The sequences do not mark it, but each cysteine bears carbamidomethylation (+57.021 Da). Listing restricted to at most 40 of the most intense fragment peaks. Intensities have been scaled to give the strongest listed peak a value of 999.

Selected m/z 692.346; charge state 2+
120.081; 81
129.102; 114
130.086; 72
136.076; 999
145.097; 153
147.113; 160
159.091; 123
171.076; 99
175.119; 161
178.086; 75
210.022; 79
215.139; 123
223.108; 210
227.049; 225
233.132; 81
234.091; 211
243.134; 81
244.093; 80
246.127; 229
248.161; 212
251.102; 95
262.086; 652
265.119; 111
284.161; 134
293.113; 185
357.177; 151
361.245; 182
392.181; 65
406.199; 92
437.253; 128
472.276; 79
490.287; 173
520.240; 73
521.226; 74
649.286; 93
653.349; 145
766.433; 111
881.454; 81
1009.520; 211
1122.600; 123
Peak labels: y1-H2O (129.102), y1-NH3 (130.086), imm. Y (136.076), y1 (147.113), LT internal (215.139), a2 (234.091), EL internal (243.134), GAD internal (244.093), y2 (248.161), b2 (262.086), YE-CO internal (265.119), YE internal (293.113), LGAD internal (357.177), y3 (361.245), DLY internal (392.181), LYE internal (406.199), y4-H2O (472.276), y4 (490.287), DLYE internal (521.226), y5 (653.349), y6 (766.433), y7 (881.454), y9 (1009.520), y10 (1122.600)
Possible sequences:
- TCLGADLYELTK (0.99)
Molecular formula: C60H98N14O21S
Calculated monoisotopic mass: 1382.6752 Da
Explained intensity: 69%
Backbone bonds with an ion: 9 of 11
Species: Proteus mirabilis
Order not shown by the fragments: T1-C2, G4-A5

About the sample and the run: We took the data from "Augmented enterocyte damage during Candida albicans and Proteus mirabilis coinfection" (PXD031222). Organisms in this study: Candida albicans and Proteus mirabilis HI4320. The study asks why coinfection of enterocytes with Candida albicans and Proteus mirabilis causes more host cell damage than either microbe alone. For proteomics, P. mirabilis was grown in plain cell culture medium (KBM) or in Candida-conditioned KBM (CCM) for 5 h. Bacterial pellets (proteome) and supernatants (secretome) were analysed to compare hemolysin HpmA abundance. Conditions of this sample: strain: HI4320; medium: KBM cell culture medium; treatment: none (unconditioned medium); time: 5 h. Enzymatic digestion was performed using trypsin. Acquisition instrument: Q Exactive HF.